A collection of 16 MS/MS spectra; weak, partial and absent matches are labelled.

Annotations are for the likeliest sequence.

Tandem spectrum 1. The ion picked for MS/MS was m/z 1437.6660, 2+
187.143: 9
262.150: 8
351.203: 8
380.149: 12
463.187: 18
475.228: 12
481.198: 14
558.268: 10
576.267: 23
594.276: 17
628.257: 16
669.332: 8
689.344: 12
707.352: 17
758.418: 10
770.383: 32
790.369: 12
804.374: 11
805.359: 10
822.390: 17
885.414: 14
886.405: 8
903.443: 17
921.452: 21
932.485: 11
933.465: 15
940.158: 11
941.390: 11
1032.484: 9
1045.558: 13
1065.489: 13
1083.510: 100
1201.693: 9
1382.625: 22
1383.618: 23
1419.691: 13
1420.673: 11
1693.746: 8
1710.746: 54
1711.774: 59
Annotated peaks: none
Interpretation: not identified

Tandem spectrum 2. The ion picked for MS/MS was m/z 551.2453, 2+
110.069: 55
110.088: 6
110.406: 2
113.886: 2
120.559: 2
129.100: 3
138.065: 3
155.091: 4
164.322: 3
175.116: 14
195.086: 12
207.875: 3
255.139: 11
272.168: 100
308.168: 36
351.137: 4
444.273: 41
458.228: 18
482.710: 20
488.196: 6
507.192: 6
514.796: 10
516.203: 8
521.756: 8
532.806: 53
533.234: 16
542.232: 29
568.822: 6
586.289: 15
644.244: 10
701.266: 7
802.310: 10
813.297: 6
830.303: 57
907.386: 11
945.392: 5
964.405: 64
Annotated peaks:
- 110.069: imm(H)
- 175.116: y(1)
- 195.086: b(2)
- 255.139: y(2)-NH3
- 272.168: y(2)
- 351.137: b(7)^2
- 458.228: y(4)
- 482.710: y(9)^2
- 542.232: p-H2O^2
- 586.289: y(5)
- 644.244: b(6)
- 701.266: b(7)
- 802.310: a(8)
- 830.303: b(8)
- 907.386: y(8)
- 964.405: y(9)
Interpretation: HGN[-17.0265]SHQGEPR
Posterior probability: 0.70
Next best: another sequence or form, 0.30

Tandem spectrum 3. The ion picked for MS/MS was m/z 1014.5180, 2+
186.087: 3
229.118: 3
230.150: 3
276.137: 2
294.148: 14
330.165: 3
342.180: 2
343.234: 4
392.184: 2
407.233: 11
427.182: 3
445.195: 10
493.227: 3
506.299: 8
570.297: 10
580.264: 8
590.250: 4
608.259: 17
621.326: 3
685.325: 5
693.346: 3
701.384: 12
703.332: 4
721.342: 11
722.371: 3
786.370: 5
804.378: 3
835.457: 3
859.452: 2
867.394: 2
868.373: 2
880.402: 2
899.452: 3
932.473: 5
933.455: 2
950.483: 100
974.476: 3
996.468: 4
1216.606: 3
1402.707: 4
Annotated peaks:
- 186.087: b(2)
- 342.180: b(4)
- 693.346: y(14)-NH3^2
- 701.384: y(7)
- 859.452: y(9)
- 974.476: y(10)
- 1216.606: y(12)
- 1402.707: y(14)
Interpretation: GQVGGQVSVE[+14.0157]VDSAPGTDLAK
Posterior probability: 0.40
Next best: another sequence or form, 0.60

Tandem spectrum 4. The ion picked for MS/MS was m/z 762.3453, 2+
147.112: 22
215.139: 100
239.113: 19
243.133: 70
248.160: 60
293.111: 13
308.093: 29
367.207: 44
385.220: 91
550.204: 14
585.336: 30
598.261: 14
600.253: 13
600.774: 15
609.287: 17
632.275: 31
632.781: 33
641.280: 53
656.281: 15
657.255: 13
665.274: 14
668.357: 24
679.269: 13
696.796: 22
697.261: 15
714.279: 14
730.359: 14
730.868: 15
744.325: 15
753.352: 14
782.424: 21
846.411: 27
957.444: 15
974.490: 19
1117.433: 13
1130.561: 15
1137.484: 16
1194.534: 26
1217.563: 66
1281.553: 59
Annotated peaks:
- 147.112: y(1)
- 215.139: a(2)
- 239.113: internal HT
- 243.133: b(2)
- 248.160: y(2)
- 308.093: internal SGM[+31.9898]
- 367.207: y(3)-H2O
- 385.220: y(3)
- 585.336: y(5)
- 632.275: y(11)-H2O^2
- 632.781: y(11)-H2O^2 isotope
- 641.280: y(11)^2
- 696.796: y(12)-H2O^2
- 846.411: y(7)
- 957.444: y(8)-NH3
- 1137.484: y(9)
- 1194.534: y(10)
- 1217.563: y(11)-CH4SO
- 1281.553: y(11)
Interpretation: LESGM[+31.9898]QNM[+15.9949]SIHTK
Posterior probability: 0.90
Molecular formula: C60H102N18O24S2; Calculated mass: 1522.6756 Da; Share of listed intensity explained: 72%; Backbone bonds with an ion: 8 of 12; Residues whose order the peaks leave open: L1-E2, M5-Q6, N7-M8, S9-I10

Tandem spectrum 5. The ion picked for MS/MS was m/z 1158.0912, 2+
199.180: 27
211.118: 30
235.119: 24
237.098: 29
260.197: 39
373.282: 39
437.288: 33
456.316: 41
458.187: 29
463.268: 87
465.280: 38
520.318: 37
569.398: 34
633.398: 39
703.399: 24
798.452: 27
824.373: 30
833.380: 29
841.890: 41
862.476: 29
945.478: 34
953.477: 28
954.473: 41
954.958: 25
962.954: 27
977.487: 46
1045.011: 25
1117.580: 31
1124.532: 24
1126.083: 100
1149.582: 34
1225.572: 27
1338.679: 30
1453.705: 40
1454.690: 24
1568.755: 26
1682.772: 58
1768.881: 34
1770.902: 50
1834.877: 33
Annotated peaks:
- 199.180: a(2)
- 260.197: y(2)
- 373.282: y(3)
- 437.288: a(4)
- 456.316: y(4)-CH4SO
- 458.187: internal LDND
- 465.280: b(4)
- 520.318: y(4)
- 569.398: y(5)-CH4SO
- 633.398: y(5)
- 833.380: b(15)-NH3^2
- 841.890: b(15)^2
- 862.476: y(7)
- 953.477: b(8)
- 962.954: b(17)-H2O^2
- 977.487: y(8)
- 1045.011: y(18)^2
- 1124.532: b(10)
- 1126.083: p-CH4SO^2
- 1149.582: p-NH3^2
- 1225.572: b(11)
- 1338.679: b(12)
- 1453.705: b(13)
- 1682.772: b(15)
Interpretation: IITHP[+15.9949]NFNGNTLDNDIM[+15.9949]LIK
Posterior probability: 0.55
Next best: IITH[+15.9949]PNFNGNTLDNDIM[+15.9949]LIK, 0.15; another sequence or form, 0.30
The site of the modification is ambiguous.

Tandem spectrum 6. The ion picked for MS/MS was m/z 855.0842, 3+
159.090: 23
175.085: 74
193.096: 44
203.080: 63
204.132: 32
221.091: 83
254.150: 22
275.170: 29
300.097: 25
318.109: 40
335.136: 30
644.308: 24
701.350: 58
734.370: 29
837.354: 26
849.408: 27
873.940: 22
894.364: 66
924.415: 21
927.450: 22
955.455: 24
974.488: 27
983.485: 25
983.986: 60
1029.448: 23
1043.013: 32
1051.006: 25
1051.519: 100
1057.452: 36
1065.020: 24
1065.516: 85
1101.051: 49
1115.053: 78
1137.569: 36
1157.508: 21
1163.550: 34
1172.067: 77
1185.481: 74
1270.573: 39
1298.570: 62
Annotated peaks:
- 204.132: y(2)
- 275.170: y(3)
- 644.308: b(6)
- 849.408: p-NH3^3
- 894.364: b(8)
- 924.415: b(15)^2
- 1051.519: y(18)-H2O^2
- 1137.569: y(10)
- 1172.067: b(20)-NH3^2
- 1185.481: b(10)
- 1270.573: a(11)
- 1298.570: b(11)
Interpretation: SRAEAESM[+31.9898]YQIKYEELQSLAGK
Posterior probability: 0.40
Next best: another sequence or form, 0.60

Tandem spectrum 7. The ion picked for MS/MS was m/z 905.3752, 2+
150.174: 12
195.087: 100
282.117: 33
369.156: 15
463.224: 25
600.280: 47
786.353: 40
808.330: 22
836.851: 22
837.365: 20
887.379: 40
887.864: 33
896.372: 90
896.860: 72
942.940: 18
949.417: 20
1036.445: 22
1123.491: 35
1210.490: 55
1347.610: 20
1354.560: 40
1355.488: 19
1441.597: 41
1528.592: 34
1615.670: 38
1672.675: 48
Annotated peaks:
- 195.087: b(2)
- 282.117: b(3)
- 369.156: b(4)
- 463.224: y(5)
- 600.280: y(6)
- 786.353: y(8)
- 808.330: y(17)^2
- 836.851: y(18)^2
- 896.372: p-H2O^2
- 896.860: p-NH3^2
- 949.417: y(9)
- 1036.445: y(10)
- 1123.491: y(11)
- 1210.490: y(12)
- 1354.560: y(14)
- 1441.597: y(15)
- 1615.670: y(17)
- 1672.675: y(18)
Interpretation: HGSSSGSSSSYGQ[+0.9840]HGSGSR
Posterior probability: 0.95
Molecular formula: C69H104N26O32; Calculated mass: 1808.7310 Da; Share of listed intensity explained: 80%; Backbone bonds with an ion: 12 of 18; Residues whose order the peaks leave open: G6-S7, G12-Q13, G15-R19

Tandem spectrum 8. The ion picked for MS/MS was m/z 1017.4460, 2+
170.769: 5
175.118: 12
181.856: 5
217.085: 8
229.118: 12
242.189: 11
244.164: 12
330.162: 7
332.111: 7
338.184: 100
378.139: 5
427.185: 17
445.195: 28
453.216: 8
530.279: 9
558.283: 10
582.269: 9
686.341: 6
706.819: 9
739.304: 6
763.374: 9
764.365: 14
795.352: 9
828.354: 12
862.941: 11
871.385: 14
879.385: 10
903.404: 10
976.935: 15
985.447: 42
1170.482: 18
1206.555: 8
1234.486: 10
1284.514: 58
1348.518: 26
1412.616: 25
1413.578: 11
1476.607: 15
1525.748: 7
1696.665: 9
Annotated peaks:
- 175.118: y(1)
- 217.085: internal SE
- 229.118: b(2)
- 242.189: internal LK
- 332.111: internal DSE
- 338.184: y(2)
- 427.185: b(4)-H2O
- 445.195: b(4)
- 453.216: y(3)
- 558.283: b(5)
- 764.365: y(6)-CH4SO
- 795.352: y(12)^2
- 828.354: y(6)
- 879.385: y(7)-CH4SO
- 903.404: y(14)^2
- 985.447: p-CH4SO^2
- 1170.482: y(9)-CH4SO
- 1234.486: y(9)
- 1284.514: y(10)-CH4SO
- 1348.518: y(10)
- 1412.616: y(11)-CH4SO
- 1476.607: y(11)
Interpretation: LDSELKNM[+31.9898]QDM[+15.9949]VEDYR
Posterior probability: 0.90
Molecular formula: C82H132N22O34S2; Calculated mass: 2032.8718 Da; Share of listed intensity explained: 75%; Backbone bonds with an ion: 9 of 15; Residues whose order the peaks leave open: L1-D2, S3-E4, M8-D10, M11-E13

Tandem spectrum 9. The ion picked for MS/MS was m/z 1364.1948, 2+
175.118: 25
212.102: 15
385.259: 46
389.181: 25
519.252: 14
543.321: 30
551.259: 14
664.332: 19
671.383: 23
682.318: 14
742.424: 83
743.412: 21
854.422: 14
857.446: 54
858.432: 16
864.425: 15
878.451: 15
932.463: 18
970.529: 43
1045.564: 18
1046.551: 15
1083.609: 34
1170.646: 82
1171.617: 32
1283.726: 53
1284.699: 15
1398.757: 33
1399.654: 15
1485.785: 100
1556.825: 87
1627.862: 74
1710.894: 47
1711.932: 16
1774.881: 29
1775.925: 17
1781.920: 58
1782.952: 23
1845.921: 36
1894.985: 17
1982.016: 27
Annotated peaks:
- 175.118: y(1)
- 385.259: y(3)
- 519.252: b(5)
- 543.321: y(5)
- 671.383: y(6)
- 682.318: b(6)
- 742.424: y(7)
- 857.446: y(8)
- 864.425: b(8)-H2O
- 970.529: y(9)
- 1083.609: y(10)
- 1170.646: y(11)
- 1283.726: y(12)
- 1398.757: y(13)
- 1485.785: y(14)
- 1556.825: y(15)
- 1627.862: y(16)
- 1710.894: y(17)-CH4SO
- 1774.881: y(17)
- 1845.921: y(18)
Interpretation: VAGTW[+3.9949]YSLAM[+15.9949]AASDISLLDAQSAPLR
Posterior probability: 0.85
Next best: another sequence or form, 0.15
Molecular formula: C119H191N31O40S; Calculated mass: 2726.3585 Da; Share of listed intensity explained: 69%; Backbone bonds with an ion: 18 of 25; Residues whose order the peaks leave open: V1-W5, S7-L8, S22-A23, P24-L25

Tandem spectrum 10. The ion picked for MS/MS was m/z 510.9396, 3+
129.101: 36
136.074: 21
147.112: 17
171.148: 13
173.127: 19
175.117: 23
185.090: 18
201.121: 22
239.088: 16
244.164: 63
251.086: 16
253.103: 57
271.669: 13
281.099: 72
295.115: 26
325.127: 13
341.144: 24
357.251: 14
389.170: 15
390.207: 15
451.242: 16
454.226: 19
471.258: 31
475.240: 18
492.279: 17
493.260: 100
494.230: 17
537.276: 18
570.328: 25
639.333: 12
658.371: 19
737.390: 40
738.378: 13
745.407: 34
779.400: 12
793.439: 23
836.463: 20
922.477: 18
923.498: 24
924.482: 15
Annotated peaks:
- 129.101: y(1)-H2O
- 147.112: y(1)
- 244.164: y(2)
- 341.144: b(3)-NH3
- 357.251: y(3)
- 454.226: b(4)-NH3
- 471.258: b(4)
- 570.328: b(5)
- 639.333: b(6)-H2O
- 658.371: y(6)
- 745.407: y(7)
Interpretation: DGK[+57.0215]LVSESSDVLPK
Posterior probability: 0.65
Next best: D[+57.0215]GKLVSESSDVLPK, 0.05; another sequence or form, 0.30
The site of the modification is ambiguous.

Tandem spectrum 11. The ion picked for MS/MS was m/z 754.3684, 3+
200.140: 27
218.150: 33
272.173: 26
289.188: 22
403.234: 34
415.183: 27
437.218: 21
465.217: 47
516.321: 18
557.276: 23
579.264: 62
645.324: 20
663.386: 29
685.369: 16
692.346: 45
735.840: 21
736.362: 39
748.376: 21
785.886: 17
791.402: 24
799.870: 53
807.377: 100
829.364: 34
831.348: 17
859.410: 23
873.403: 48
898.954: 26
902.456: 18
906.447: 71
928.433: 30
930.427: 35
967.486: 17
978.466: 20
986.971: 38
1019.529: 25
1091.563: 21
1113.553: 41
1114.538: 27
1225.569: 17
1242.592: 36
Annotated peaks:
- 579.264: y(4)
- 692.346: y(5)
- 748.376: p-H2O^3
- 807.377: y(6)
- 906.447: b(15)^2
Interpretation: VSYEK[+57.0215]FSSLRAEDIEQM[+15.9949]R
Posterior probability: 0.15
Next best: VSYEKFSSLRAE[+57.0215]DIEQM[+15.9949]R, 0.10; VSYE[+57.0215]KFSSLRAEDIEQM[+15.9949]R, 0.10; another sequence or form, 0.65
The site of the modification is ambiguous.

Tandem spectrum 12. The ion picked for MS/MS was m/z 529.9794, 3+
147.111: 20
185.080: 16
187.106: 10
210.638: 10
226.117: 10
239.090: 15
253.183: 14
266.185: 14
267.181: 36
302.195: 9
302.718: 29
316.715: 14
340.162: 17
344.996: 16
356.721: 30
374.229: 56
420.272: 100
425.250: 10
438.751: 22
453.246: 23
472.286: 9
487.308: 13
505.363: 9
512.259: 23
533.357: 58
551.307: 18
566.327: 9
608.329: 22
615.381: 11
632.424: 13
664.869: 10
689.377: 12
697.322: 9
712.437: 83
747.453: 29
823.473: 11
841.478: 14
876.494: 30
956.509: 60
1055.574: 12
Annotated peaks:
- 374.229: y(6)^2
- 438.751: y(7)^2
- 747.453: y(6)
- 876.494: y(7)
Interpretation: LQIKIDEMDKILK as its M+1 isotope
Posterior probability: 0.35
Next best: LQ[+0.9840]IKIDEMDKILK, 0.15; another sequence or form, 0.50
A deamidated peptide is hard to tell from a heavier isotope of the unmodified one.

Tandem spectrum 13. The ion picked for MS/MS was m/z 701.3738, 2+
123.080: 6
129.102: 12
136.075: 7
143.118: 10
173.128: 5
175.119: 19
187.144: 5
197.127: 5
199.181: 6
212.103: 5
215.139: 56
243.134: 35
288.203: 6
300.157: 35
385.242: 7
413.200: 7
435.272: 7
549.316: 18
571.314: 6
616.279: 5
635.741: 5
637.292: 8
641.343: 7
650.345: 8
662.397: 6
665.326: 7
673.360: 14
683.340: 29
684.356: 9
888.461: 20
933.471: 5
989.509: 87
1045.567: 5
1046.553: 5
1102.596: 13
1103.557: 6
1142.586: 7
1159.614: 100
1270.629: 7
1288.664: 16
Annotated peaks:
- 175.119: y(1)
- 215.139: a(2)
- 243.134: b(2)
- 288.203: y(2)
- 300.157: b(3)
- 435.272: y(3)
- 549.316: y(4)
- 662.397: y(5)
- 888.461: y(7)
- 989.509: y(8)
- 1102.596: y(9)
- 1142.586: y(10)-NH3
- 1159.614: y(10)
- 1288.664: y(11)
Interpretation: LEGLTD[-18.0106]EINFLR
Posterior probability: 0.45
Next best: LEGLTDE[-18.0106]INFLR, 0.40
The site of the modification is ambiguous.

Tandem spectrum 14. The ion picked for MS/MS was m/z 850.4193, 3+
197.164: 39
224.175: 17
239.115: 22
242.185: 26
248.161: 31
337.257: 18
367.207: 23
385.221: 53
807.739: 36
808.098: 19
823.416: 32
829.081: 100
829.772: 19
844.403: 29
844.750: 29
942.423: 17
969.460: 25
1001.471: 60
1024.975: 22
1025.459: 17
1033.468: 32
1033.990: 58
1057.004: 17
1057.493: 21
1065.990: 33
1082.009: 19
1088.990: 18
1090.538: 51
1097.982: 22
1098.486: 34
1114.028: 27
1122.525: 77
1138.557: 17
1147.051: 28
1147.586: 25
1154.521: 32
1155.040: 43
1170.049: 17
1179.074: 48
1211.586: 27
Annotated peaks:
- 224.175: b(2)-H2O
- 242.185: b(2)
- 248.161: y(2)
- 337.257: b(3)-H2O
- 367.207: y(3)-H2O
- 385.221: y(3)
- 844.403: p-H2O^3
- 844.750: p-NH3^3
- 1024.975: y(18)-NH3^2
- 1033.468: y(18)^2
- 1088.990: y(19)-H2O^2
- 1097.982: y(19)^2
- 1098.486: y(19)^2 isotope
- 1154.521: y(20)^2
Interpretation: KLLEGEESRLESGMQNM[+31.9898]SIHTK
Posterior probability: 0.20
Next best: KLLEGEESRLESGM[+31.9898]QNMSIHTK, 0.15; another sequence or form, 0.65
The site of the modification is ambiguous.

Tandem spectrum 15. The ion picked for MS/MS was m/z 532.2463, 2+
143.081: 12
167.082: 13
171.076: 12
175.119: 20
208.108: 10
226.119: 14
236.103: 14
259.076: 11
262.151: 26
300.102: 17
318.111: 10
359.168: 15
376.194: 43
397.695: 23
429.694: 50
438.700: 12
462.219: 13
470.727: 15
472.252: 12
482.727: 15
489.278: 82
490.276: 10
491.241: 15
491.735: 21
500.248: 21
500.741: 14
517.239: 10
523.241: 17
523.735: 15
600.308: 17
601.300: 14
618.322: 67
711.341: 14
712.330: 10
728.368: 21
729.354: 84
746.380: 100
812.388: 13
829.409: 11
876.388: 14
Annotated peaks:
- 143.081: a(2)
- 171.076: b(2)
- 175.119: y(1)
- 262.151: y(2)
- 300.102: b(3)-H2O
- 318.111: b(3)
- 359.168: y(3)-NH3
- 376.194: y(3)
- 438.700: y(7)-NH3^2
- 472.252: y(4)-NH3
- 489.278: y(4)
- 500.248: p-CH4SO^2
- 523.241: p-H2O^2
- 523.735: p-NH3^2
- 600.308: y(5)-H2O
- 601.300: y(5)-NH3
- 618.322: y(5)
- 728.368: y(6)-H2O
- 729.354: y(6)-NH3
- 746.380: y(6)
- 876.388: y(7)-NH3
Interpretation: ST[-18.0106]M[+15.9949]QELNSR
Posterior probability: 0.45
Next best: S[-18.0106]TM[+15.9949]QELNSR, 0.40
The site of the modification is ambiguous.

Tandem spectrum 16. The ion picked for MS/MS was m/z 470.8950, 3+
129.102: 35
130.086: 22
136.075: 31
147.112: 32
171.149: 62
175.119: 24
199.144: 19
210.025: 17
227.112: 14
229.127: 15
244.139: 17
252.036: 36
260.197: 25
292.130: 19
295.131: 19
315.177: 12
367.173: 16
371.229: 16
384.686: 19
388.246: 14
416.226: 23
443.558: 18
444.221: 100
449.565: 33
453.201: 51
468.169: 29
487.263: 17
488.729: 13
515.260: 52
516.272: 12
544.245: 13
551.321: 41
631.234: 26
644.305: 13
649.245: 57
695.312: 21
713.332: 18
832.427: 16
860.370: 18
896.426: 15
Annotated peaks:
- 129.102: y(1)-H2O
- 130.086: y(1)-NH3
- 136.075: imm(Y)
- 147.112: y(1)
- 227.112: b(2)-NH3
- 244.139: b(2)
- 260.197: y(2)
- 292.130: internal YQ
- 315.177: b(3)
- 371.229: y(3)-NH3
- 416.226: a(4)
- 444.221: b(4)
- 449.565: p-CH4SO^3
- 487.263: a(5)
- 515.260: b(5)
- 551.321: y(4)
- 644.305: b(6)
- 695.312: b(7)-H2O
- 713.332: b(7)
- 832.427: y(7)-CH4SO
- 860.370: b(8)
- 896.426: y(7)
Interpretation: SRAEAES[-18.0106]M[+15.9949]YQIK
Posterior probability: 0.85
Next best: another sequence or form, 0.15
Molecular formula: C59H95N17O21S; Calculated mass: 1409.6609 Da; Share of listed intensity explained: 56%; Backbone bonds with an ion: 9 of 11; Residues whose order the peaks leave open: S1-R2, Y9-Q10

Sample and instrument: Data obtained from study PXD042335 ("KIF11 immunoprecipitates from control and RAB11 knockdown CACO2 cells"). The sample comes from Homo sapiens. Recorded for this sample: strain: Caco2; material: cell lysate immunoprecipitate. Enzyme: trypsin. Mass spectrometer Q Exactive HF, fragmentation HCD.